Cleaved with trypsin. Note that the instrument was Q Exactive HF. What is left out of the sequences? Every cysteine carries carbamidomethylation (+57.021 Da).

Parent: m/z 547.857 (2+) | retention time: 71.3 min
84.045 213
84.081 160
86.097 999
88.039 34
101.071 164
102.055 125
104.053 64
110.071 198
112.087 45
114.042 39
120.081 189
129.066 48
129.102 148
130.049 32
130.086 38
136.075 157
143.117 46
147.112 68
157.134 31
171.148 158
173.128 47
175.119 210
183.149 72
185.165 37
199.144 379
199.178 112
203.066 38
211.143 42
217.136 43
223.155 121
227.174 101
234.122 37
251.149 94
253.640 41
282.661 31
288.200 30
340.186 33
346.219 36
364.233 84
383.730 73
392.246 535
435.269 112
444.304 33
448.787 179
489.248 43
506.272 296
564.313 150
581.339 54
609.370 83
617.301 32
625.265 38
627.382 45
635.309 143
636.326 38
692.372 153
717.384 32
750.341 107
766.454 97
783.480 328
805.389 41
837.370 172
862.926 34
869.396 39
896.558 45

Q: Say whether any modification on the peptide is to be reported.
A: No modifications to list.

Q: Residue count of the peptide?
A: It has 9 residues.

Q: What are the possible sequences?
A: VVIPIELRR 90%

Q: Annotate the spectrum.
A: immonium L/I (86.097), y6²⁺ (392.246), b2 (199.144), y6 (783.480), immonium E-H2O (84.045), y1 (175.119), y7²⁺ (448.787), a2 (171.148), immonium E (102.055), y6-NH3 (766.454), int PIELR (609.370), y6-NH3²⁺ (383.730), int IP-CO (183.149), immonium R-NH3 (112.087), y7 (896.558), int IP (211.143), int PIE (340.186), y3 (444.304)